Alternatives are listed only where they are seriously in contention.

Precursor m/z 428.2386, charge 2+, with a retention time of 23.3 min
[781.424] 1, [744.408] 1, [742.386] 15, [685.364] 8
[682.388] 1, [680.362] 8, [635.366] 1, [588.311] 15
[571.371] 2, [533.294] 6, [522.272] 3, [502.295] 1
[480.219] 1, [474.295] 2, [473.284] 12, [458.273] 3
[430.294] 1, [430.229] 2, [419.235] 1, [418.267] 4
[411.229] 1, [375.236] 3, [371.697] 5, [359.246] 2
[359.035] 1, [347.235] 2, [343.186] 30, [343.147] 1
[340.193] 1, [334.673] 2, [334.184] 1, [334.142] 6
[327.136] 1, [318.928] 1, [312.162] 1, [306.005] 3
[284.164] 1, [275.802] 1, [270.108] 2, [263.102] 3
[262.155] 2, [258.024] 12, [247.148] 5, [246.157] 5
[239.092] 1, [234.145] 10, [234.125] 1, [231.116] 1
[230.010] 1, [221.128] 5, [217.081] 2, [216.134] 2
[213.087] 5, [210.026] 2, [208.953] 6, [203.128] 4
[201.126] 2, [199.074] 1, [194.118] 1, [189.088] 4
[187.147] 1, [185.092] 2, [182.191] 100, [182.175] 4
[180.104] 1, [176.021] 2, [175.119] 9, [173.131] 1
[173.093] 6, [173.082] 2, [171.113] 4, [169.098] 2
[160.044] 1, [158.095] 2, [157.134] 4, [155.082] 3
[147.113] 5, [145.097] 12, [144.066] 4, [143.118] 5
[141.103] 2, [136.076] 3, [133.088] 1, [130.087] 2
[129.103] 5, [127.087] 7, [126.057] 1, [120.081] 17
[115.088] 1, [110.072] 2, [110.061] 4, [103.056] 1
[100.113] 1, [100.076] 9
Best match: LGPDNLAR - 99%
PTMs: none
Error: +1.9 ppm
Intensity explained: 25%
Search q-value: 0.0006
Taxon: Mus musculus
Fragment matches: 343.186 = y6++ | 588.311 = y5 | 742.386 = y7 | 473.284 = y4 | 175.119 = y1 | 685.364 = y6 | 246.157 = y2 | 371.697 = y7++ | 143.118 = a2 | 171.113 = b2 | 270.108 = internal GPD | 334.673 = y6-NH3++ | 158.095 = y1-NH3 | 334.184 = y6-H2O++ | 419.235 = prec-H2O++

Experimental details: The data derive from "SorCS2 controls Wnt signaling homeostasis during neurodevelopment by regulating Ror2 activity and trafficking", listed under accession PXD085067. Organism of origin: Mus musculus. Sample details: extract: Ror2 immunoprecipitation; treatment: vehicle; method: nanoLC-MS/MS, Q Exactive, data-dependent HCD. Proteolysis was carried out with trypsin.